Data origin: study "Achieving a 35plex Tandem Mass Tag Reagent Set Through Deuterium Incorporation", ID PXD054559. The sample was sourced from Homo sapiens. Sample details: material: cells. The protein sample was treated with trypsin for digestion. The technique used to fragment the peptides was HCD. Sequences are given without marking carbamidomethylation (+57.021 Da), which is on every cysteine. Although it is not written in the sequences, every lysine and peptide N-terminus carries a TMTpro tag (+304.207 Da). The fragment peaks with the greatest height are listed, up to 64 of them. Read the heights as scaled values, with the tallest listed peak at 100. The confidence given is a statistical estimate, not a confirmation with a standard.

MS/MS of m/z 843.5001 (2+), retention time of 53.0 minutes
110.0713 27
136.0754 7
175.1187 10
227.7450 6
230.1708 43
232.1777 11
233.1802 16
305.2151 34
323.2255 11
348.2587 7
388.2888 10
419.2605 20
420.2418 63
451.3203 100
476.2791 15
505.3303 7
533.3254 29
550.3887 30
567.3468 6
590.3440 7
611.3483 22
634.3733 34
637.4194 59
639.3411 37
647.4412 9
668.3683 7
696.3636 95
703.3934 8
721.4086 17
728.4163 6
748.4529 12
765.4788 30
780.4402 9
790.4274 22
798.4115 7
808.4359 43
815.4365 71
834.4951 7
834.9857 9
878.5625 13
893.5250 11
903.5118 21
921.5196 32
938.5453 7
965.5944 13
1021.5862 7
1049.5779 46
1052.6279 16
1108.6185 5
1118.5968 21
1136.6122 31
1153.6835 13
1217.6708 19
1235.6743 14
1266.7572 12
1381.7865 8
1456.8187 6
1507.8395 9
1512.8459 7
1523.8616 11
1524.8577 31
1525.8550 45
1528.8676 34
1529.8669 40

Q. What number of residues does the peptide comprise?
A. Residue count: 10.

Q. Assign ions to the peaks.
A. 305.2151 intact tag | 420.2418 b1 | 451.3203 y1 | 505.3303 a2 | 533.3254 b2 | 550.3887 y2 | 634.3733 b3 | 637.4194 y3 | 703.3934 b4-H2O | 721.4086 b4 | 748.4529 y4-NH3 | 765.4788 y4 | 780.4402 a5 | 790.4274 b5-H2O | 808.4359 b5 | 834.4951 parent-H2O++ | 834.9857 parent-NH3++ | 878.5625 y5 | 893.5250 a6 | 903.5118 b6-H2O | 921.5196 b6 | 965.5944 y6 | 1021.5862 a7 | 1049.5779 b7 | 1052.6279 y7 | 1108.6185 a8 | 1118.5968 b8-H2O | 1136.6122 b8 | 1153.6835 y8 | 1217.6708 b9-H2O | 1235.6743 b9 | 1266.7572 y9

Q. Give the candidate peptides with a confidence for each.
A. DLTSSLQSVK [0.99]

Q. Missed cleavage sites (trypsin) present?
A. Zero missed sites.

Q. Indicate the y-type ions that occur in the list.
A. y1, y2, y3, y4, y5, y6, y7, y8 and y9.

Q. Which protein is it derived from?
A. Centrosomal protein of 128 kDa (CEP128, Q6ZU80), residues 699 to 708.

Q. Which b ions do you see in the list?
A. b1, b2, b3, b4, b5, b6, b7, b8 and b9.